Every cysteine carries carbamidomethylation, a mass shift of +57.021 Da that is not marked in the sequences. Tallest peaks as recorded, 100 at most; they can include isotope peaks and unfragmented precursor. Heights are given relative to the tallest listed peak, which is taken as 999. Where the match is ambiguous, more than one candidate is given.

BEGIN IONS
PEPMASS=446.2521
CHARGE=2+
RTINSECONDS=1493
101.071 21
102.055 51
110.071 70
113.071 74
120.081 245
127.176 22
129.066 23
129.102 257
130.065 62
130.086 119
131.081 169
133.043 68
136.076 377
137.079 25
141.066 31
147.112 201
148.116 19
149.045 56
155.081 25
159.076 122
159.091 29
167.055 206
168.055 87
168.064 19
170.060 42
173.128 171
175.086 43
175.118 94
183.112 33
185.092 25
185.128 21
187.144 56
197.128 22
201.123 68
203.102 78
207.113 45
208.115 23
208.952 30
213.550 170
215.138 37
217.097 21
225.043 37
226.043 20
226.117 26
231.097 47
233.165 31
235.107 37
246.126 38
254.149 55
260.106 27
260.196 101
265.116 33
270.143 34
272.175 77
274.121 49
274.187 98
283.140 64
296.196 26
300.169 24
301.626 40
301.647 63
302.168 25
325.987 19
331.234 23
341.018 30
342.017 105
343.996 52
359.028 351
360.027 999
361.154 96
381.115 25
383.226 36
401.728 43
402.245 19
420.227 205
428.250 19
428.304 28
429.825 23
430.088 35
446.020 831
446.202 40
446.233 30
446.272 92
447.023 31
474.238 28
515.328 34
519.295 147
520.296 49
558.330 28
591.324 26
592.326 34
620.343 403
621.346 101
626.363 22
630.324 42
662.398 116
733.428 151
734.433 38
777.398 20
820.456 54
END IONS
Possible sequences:
* ASLTVCLK, 99%
PTMs: only the fixed ones
Elemental formula: C38H70N10O12S
Calculated mass: 890.4895 Da
Precursor error: +0.1 ppm
Bonds covered: 7 of 7
Precursor neutral mass: 890.490 Da
Termini: one end was not made by the enzyme
Residues the ladder does not order: none
Labelled peaks: y(1)-H2O at 129.10; y(1)-NH3 at 130.09; a(2) at 131.08; imm(C(cam)) at 133.04; b(2)-H2O at 141.07; y(1) at 147.11; y(1) M+1 at 148.12; b(2) at 159.08; b(3)-H2O at 254.15; y(2) at 260.20; internal SLT at 302.17; internal TVC at 361.15; y(7)-H2O 2+ at 401.73; y(3) at 420.23; internal LTVC at 474.24; y(4) at 519.30; y(4) M+1 at 520.30; y(5) at 620.34; y(5) M+1 at 621.35; y(6) at 733.43; y(6) M+1 at 734.43; y(7) at 820.46

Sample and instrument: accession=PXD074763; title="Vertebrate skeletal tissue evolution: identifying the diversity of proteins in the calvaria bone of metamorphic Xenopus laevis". Organism of origin: Xenopus laevis. Sample details: material: calvaria bone (frontoparietal); time: stage NF60 (metamorphic tadpole). The sample was digested using trypsin. Spectra were recorded on Q Exactive HF-X using HCD fragmentation.